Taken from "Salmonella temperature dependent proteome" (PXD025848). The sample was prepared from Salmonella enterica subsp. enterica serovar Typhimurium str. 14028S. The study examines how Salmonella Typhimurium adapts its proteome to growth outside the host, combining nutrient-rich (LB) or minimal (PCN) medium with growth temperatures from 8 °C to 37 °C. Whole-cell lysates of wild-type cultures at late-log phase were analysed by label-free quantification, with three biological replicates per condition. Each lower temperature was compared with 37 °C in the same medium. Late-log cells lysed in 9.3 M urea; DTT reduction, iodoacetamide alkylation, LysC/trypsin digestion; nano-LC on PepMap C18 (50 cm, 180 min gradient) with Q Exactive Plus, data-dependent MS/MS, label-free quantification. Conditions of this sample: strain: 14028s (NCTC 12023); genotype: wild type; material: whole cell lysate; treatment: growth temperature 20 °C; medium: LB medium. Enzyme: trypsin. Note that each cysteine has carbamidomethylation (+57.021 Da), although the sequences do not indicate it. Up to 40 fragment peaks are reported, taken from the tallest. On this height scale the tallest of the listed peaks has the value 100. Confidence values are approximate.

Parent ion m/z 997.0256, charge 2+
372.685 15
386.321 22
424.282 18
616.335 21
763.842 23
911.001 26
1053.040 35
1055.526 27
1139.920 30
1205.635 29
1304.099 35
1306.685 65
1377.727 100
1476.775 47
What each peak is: b6 616.335; y11 1205.635; y12 1306.685; y13 1377.727; y14 1476.775
Sequence: STSLQVATMNNTMLLAGLK (prob. 0.60)